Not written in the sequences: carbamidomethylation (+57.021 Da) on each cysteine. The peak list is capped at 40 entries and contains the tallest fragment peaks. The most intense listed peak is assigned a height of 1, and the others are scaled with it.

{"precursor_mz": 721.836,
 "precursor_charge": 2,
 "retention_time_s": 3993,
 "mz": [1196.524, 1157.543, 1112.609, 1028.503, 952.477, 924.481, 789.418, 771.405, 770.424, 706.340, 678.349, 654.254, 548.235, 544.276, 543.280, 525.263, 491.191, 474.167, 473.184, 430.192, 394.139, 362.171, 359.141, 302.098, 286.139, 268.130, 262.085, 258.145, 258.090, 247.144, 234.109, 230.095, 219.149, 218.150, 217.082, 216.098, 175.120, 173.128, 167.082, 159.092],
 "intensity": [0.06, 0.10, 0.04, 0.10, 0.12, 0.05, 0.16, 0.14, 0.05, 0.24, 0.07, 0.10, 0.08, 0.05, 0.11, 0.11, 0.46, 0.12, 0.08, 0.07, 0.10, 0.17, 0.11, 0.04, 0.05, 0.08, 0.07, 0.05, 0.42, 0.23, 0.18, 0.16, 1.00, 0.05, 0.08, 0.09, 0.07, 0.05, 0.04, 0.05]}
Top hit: FVDADKLYPCTN
ID confidence: high, 99%
Other contenders: none
PTMs: only the fixed ones
Matched intensity: 79%
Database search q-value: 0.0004
Neutral mass: 1441.657 Da
Specificity: one end was not made by the enzyme
Order not fixed by the main ion series: F1-V2, A4-D5, K6-L7, T11-N12
Assignments: 219.149 (a2); 491.191 (y4); 258.090 (int(PC)); 247.144 (b2); 234.109 (y2); 362.171 (b3); 789.418 (b7); 230.095 (int(PC-CO)); 771.405 (b7-H2O); 474.167 (y4-NH3); 952.477 (b8); 359.141 (int(PCT)); 525.263 (b9 2+); 394.139 (y3); 654.254 (y5); 216.098 (y2-H2O); 473.184 (y4-H2O); 217.082 (y2-NH3); 548.235 (b5); 430.192 (int(DADK)); 262.085 (int(CT)); 1196.524 (y10); 924.481 (a8); 286.139 (int(VDA)); 302.098 (int(DAD))

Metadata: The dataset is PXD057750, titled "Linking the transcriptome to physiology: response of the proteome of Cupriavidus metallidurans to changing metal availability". The origin of the sample is Cupriavidus metallidurans CH34. Recorded for this sample: medium: Tris-buffered mineral salt medium with sodium gluconate. Protein digestion was performed with trypsin. Fragmentation: HCD; instrument: Orbitrap Exploris 480.